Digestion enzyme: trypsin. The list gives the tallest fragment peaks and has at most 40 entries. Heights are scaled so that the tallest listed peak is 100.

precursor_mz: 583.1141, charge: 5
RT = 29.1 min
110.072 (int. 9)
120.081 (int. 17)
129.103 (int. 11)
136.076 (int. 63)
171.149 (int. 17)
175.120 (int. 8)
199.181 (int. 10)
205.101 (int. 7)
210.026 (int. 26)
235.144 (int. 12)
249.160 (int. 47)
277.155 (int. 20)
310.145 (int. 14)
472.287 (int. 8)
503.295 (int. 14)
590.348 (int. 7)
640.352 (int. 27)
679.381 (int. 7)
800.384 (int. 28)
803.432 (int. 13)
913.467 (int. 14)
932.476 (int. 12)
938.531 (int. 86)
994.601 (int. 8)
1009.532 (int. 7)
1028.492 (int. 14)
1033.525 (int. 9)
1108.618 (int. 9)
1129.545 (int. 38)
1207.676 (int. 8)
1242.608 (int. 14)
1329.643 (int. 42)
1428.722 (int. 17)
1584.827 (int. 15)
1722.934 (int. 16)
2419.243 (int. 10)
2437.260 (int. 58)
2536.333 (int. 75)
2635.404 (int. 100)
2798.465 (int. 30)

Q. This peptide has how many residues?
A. The peptide is 25 residues long.

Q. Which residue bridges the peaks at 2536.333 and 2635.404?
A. The interval measures 99.071 and matches valine (V), residue mass 99.068.

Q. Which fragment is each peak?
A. 175.120 [y1 +R] | 503.295 [y4 +SLQ] | 640.352 [y5 +H] | 800.384 [y6 +C(cam)] | 913.467 [y7 +I] | 1028.492 [y8 +D] | 1129.545 [y9 +T] | 1428.722 [y12 +VSL] | 1584.827 [y14 +GV] | 2437.260 [y21] | 2536.333 [y22 +V] | 2635.404 [y23 +V] | 2798.465 [y24 +Y] | 277.155 [b2 +LY] | 2419.243 [y21-H2O] | 249.160 [a2] | 110.072 [imm. H] | 136.076 [imm. Y]

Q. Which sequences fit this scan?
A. LYVVDEQRKPVGVVSLTDIC(cam)HSLQR (secure, 99%)